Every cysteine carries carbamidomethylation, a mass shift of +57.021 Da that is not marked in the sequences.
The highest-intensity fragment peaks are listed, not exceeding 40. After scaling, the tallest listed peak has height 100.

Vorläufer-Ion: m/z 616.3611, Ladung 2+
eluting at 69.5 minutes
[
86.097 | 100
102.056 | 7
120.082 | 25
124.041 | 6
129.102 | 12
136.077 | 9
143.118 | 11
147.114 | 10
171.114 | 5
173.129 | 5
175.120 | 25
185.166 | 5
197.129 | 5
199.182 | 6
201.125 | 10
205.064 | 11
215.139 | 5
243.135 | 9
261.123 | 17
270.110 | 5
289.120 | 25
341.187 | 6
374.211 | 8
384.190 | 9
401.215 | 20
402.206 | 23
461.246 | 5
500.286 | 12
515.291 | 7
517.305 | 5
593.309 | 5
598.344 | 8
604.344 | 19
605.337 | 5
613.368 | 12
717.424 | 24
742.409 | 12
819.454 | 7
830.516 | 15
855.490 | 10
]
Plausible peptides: {"[+27.9949]-PYLLISTQIR": "fairly high"}
Mods: formylation on the N-terminus | Formula: C57H94N14O16 | Precursor error: +8.5 ppm | Bonds covered: 6 of 9 | Source protein: GTP cyclohydrolase 1 feedback regulatory protein (GCHFR, P30047) | Residues: 2-11 | Protein's organism: Homo sapiens | Neutral mass: 1230.708 Da | Order not shown by the fragments: P1-Y2, T7-I9
Fragment annotation:
* 86.10 = imm(L/I)
* 136.08 = imm(Y)
* 173.13 = IS-CO internal
* 175.12 = y1
* 201.13 = IS internal
* 261.12 = a2
* 289.12 = b2
* 374.21 = a3
* 384.19 = b3-H2O
* 402.21 = b3
* 500.29 = y4-NH3
* 515.29 = b4
* 517.31 = y4
* 604.34 = y5
* 717.42 = y6
* 830.52 = y7

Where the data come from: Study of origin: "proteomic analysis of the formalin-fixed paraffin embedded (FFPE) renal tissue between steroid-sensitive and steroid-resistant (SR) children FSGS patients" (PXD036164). Sample: Homo sapiens. Sample details: material: kidney biopsy, formalin-fixed paraffin-embedded; clinical group: focal segmental glomerulosclerosis (children). Peptides were generated by digestion with trypsin. The instrument was Q Exactive HF, and the fragmentation method was HCD.